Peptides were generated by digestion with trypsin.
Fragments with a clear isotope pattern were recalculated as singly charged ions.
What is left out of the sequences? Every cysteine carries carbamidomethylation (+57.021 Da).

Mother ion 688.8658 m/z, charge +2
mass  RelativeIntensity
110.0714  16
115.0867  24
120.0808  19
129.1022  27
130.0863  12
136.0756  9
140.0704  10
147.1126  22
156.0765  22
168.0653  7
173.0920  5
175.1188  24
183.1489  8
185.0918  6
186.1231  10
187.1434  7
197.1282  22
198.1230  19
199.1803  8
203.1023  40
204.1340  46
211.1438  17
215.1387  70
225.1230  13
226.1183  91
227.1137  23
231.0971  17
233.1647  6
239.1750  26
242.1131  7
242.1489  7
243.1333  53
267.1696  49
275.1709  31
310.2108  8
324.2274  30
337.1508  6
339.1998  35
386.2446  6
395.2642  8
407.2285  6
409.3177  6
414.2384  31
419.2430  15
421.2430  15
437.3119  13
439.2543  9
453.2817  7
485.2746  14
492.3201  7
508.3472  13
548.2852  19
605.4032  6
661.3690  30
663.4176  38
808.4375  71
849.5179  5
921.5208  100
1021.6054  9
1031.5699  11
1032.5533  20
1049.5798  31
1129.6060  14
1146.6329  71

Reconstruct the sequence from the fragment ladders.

The 2+ precursor ion, m/z 688.8658, has neutral mass 1375.717 Da.

y ladder as read from the C-terminus, with water plus a proton (19.018) as the base:
y1 175.1188: +156.1010 = R
y3 419.2430: +244.1242 = a gap that could be F + P, or L/I + M
y4 548.2852: +129.0422 = E
y5 661.3690: +113.0838 = L/I
y6 808.4375: +147.0685 = F
y7 921.5208: +113.0833 = L/I
y8 1049.5798: +128.0590 = Q
y9 1146.6329: +97.0531 = P
From the end of the y ladder to the whole peptide (MH+): 230.09 = a gap that could be E + T, or M + V

Putting the steps together: [230.09 Da]PQLFLE[244.1242 Da]R. This is not a full sequence. L is written for L/I.

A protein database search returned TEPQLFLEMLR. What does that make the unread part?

230.09 = TE (calculated 230.090)
244.1242 = ML (calculated 244.125)
Its calculated mass is 1375.717 Da, and the precursor gives 1375.717.

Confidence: 99%
Ions assigned:
m/z 120.0808: immonium F
m/z 175.1188: y(1)
m/z 203.1023: a(2)
m/z 231.0971: b(2)
m/z 339.1998: PQL internal
m/z 419.2430: y(3)
m/z 548.2852: y(4)
m/z 661.3690: y(5)
m/z 808.4375: y(6)
m/z 921.5208: y(7)
m/z 1031.5699: y(8)-H2O
m/z 1032.5533: y(8)-NH3
m/z 1049.5798: y(8)
m/z 1129.6060: y(9)-NH3
m/z 1146.6329: y(9)